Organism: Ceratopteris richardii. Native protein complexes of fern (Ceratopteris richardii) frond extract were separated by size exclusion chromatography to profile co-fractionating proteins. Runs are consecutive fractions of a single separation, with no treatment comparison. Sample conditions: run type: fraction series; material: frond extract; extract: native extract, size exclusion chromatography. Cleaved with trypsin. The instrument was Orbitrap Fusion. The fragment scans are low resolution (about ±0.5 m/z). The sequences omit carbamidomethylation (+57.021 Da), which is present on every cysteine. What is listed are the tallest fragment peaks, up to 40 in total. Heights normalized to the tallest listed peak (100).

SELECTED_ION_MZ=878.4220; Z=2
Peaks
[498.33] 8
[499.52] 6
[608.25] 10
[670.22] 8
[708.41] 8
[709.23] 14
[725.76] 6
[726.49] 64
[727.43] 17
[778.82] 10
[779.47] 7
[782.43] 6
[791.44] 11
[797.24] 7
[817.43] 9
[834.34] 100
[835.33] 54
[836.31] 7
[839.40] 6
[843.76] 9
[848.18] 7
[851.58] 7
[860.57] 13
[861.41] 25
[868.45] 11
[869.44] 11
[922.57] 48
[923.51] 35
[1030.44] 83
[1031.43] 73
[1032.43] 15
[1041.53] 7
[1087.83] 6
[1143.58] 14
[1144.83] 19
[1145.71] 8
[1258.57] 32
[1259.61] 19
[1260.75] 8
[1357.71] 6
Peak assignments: y5+ 608.25, y7+ +PE 834.34, y9+ +PV 1030.44, y10+ +L 1143.58, y11+ +D 1258.57, y12+ +V 1357.71, b5+ 498.33, b7+ +DL 726.49, b9+ +PV 922.57, b7-H2O+ 708.41, b7-NH3+ 709.23, b7+ iso1 727.43, y7+ iso1 835.33, b9+ iso1 923.51, y11+ iso1 1259.61
Leading candidate: AAQQVDLPVPEGCTDR (confidence 0.90)
Theoretical neutral mass: 1754.8257 Da
Mass error: +2.1 ppm
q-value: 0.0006
Source protein: Ribulose bisphosphate carboxylase/oxygenase activase, chloroplastic (KP509_28G002100, A0A8T2RAF7)
Measured neutral mass: 1754.829 Da